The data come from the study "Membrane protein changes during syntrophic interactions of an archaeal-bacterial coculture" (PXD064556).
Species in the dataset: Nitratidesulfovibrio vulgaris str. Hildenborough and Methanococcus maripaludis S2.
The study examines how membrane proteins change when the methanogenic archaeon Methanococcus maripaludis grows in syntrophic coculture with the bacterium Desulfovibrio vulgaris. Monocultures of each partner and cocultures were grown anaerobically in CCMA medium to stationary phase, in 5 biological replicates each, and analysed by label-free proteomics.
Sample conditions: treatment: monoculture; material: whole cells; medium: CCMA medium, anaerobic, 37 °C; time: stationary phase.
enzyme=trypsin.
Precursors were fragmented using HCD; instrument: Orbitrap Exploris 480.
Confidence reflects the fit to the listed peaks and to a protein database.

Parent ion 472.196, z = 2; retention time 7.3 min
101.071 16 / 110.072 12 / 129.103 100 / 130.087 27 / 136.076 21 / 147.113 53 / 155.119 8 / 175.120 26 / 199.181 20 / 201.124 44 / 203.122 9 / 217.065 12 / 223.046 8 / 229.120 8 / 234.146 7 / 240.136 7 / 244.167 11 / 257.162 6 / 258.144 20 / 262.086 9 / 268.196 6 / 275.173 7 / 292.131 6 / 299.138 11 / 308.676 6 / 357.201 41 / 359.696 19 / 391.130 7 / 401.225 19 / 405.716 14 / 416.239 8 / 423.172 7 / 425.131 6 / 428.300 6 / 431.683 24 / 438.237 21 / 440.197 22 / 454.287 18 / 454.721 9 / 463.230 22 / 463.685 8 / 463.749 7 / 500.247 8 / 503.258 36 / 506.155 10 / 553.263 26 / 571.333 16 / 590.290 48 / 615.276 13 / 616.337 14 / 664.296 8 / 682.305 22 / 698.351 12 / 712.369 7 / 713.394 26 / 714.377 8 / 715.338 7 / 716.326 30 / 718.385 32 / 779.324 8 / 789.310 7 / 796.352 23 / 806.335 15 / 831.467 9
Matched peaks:
y(1) +K 147.11
y(2) +Q 275.17
y(3) +Y 438.24
y(4) +D 553.26
y(5) +E 682.31
y(6) +N 796.35
b(2) +M(ox)N 262.09
b(3) +E 391.13
b(4) +D 506.16
y(1)-H2O 129.10
y(1)-NH3 130.09
y(2)-H2O 257.16
y(2)-NH3 258.14
y(5)-H2O 664.30
y(6)-NH3 779.32
precursor-CH4SO++ 440.20
precursor-NH3++ 463.69
Imm-Q 101.07
Imm-Y 136.08
Possible identities: {"M(ox)NEDYQK": "99%"}
Formula: C38H58N10O16S; Monoisotopic mass: 942.3753 Da; Intensity explained: 38%; Backbone bonds with an ion: 6 of 6; From protein: Formylmethanofuran dehydrogenase subunit E related protein (MMP0965, Q6LYM5); Residues: 1-7; Order taken from the database: none